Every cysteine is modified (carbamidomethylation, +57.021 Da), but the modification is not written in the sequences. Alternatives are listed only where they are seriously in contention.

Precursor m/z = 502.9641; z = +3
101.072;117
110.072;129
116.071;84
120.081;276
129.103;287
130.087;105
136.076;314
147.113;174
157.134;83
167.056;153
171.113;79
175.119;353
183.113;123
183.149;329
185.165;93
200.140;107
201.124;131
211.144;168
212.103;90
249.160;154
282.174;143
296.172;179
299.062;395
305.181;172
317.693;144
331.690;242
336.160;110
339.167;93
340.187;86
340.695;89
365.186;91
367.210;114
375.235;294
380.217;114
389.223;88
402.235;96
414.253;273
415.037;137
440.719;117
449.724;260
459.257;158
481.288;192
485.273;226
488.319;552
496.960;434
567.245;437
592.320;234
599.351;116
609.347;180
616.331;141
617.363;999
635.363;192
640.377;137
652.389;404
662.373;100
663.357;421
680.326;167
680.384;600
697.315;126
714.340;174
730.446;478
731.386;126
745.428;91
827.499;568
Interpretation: QVRPQAPLELTVR
Confidence in the match: 0.99
Alternatives: nothing close
From protein: Protocadherin Fat 2 (FAT2, Q9NYQ8)
Residues: 3176-3188
Precursor neutral mass: 1505.870 Da
Matched peaks:
mz,ion
101.072,a1+
175.119,y1+
183.113,internal-TV-H2O
183.149,internal-PL-CO
200.140,a2+
201.124,internal-TV
211.144,internal-PL
296.172,b5-H2O++
305.181,b5++
331.690,b6-H2O++
340.187,internal-PLE
340.695,b6++
367.210,b3-NH3+
375.235,y3+
380.217,b7-H2O++
389.223,b7++
414.253,y7++
481.288,b4+
488.319,y4+
496.960,p-H2O+++
592.320,b5-NH3+
599.351,y5-H2O+
609.347,b5+
617.363,y5+
640.377,y11++
652.389,a6+
662.373,b6-H2O+
663.357,b6-NH3+
680.384,b6+
730.446,y6+
827.499,y7+

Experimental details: The material is from Homo sapiens. The sample: material: bladder tissue; method: LC-MS/MS, Q Exactive HF. Tandem mass spectra were obtained by HCD.